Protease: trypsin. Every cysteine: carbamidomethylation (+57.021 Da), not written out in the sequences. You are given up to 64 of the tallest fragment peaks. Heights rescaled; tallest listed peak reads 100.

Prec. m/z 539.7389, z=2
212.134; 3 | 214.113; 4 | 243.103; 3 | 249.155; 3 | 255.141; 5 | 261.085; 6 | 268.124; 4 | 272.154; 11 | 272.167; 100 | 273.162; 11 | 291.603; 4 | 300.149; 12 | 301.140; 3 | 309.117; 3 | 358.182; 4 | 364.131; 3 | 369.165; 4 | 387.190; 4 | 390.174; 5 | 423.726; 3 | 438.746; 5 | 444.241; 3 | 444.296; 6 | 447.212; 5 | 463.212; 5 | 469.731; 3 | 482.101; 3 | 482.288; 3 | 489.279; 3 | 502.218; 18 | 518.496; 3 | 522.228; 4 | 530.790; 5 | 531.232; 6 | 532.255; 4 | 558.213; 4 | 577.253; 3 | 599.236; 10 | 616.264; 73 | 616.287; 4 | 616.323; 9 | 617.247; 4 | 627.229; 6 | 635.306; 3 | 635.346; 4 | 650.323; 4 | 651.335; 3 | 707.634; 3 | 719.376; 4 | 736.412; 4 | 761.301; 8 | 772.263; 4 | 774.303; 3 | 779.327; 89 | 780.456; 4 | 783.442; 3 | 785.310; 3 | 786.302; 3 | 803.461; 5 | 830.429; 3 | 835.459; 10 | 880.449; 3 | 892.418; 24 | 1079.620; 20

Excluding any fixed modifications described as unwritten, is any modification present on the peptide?
No modifications to list.

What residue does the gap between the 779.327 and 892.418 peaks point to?
The gap equals 113.091 and corresponds to leucine or isoleucine (L/I), which has a residue mass of 113.084.

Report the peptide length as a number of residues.
It contains 9 residues.

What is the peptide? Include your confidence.
GELYNDDPR (99%)

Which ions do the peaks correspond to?
  243.103 y4-NH3++
  255.141 y2-NH3
  272.154 a3
  272.167 y2
  300.149 b3
  387.190 y3
  390.174 y6++
  463.212 b4
  502.218 y4
  531.232 prec-NH3++
  577.253 b5
  599.236 y5-NH3
  616.264 y5
  761.301 y6-H2O
  779.327 y6
  892.418 y7

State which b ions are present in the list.
b3, b4 and b5.